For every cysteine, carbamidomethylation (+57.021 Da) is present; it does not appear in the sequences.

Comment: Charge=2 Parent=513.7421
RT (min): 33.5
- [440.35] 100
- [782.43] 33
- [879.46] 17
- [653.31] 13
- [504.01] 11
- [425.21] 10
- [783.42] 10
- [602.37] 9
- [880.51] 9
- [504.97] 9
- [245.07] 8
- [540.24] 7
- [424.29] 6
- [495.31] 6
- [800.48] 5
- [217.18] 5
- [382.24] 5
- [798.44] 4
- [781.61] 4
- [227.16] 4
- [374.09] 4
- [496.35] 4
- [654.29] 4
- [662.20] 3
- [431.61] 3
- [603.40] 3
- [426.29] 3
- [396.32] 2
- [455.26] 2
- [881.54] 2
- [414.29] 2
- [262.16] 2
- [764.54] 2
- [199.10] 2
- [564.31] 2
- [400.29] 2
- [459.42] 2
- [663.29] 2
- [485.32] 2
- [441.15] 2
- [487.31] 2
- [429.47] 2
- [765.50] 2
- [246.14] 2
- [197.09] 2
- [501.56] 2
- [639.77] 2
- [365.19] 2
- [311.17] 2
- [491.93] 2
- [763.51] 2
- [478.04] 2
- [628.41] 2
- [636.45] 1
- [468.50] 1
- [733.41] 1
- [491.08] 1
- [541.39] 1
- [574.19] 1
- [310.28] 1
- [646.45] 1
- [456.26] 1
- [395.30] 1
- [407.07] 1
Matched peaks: 262.16 y2 +DK, 425.21 y3 +Y, 540.24 y4 +D, 653.31 y5 +I, 782.43 y6 +E, 879.46 y7 +P, 440.35 y7^2, 374.09 b3 +FPE, 602.37 b5 +ID, 227.16 b2-H2O, 217.18 a2, 426.29 y3 iso1, 541.39 y4 iso1, 603.40 b5 iso1, 654.29 y5 iso1, 783.42 y6 iso1
Candidate: FPEIDYDK [99%]
PTMs: none; Theoretical neutral mass: 1025.4706 Da; Error: -0.9 ppm; Explained intensity: 62%; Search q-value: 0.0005

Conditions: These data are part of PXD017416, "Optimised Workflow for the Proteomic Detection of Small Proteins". Species sampled: Bacillus subtilis subsp. subtilis str. 168. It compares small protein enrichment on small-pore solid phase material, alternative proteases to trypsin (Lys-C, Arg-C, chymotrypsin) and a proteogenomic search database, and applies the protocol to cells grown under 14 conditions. Sample conditions: strain: 168 trp+; material: cells (intracellular proteins); extract: Lys-C digest; method: LTQ Orbitrap Elite, CID. Proteins were cut into peptides with trypsin. The peptide ions were fragmented by CID. The fragment scans are low resolution (about ±0.5 m/z).